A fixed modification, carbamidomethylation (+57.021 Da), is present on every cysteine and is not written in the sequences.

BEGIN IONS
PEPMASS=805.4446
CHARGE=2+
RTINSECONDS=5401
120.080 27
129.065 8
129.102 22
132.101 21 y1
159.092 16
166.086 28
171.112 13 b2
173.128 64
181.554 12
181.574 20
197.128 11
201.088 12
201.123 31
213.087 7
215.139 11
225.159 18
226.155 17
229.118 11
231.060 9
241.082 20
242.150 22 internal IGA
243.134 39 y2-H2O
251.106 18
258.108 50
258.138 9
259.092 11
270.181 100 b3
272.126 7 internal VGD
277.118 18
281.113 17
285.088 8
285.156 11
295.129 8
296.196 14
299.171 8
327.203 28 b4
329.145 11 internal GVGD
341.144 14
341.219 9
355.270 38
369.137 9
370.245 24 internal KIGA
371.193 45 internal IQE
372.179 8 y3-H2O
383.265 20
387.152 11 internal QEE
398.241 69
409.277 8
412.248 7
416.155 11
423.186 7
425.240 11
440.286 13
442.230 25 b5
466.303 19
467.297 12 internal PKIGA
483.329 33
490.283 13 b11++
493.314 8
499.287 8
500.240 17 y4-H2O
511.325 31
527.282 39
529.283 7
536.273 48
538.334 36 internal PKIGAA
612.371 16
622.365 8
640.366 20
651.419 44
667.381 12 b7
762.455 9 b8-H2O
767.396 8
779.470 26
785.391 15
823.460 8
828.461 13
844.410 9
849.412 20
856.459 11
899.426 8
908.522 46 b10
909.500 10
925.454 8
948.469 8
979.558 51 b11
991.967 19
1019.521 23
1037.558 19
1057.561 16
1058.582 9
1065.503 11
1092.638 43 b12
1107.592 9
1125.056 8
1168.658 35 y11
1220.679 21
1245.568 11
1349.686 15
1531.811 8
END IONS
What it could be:
#1 LGVGDPKIGAAIQEEL, 99%
PTMs: none
Explained intensity: 32%
Source protein: Nucleolar protein 56 (NOP56, O00567)
Taxon: Homo sapiens
Observed mass: 1608.875 Da
Order not fixed by the main ion series: L1-G2, P6-K7, I8-A10, Q13-E15

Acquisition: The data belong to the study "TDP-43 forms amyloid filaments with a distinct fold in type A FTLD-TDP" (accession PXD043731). The sample was sourced from Homo sapiens. Digestion protease: chymotrypsin. Run on Orbitrap Eclipse, fragmented with HCD.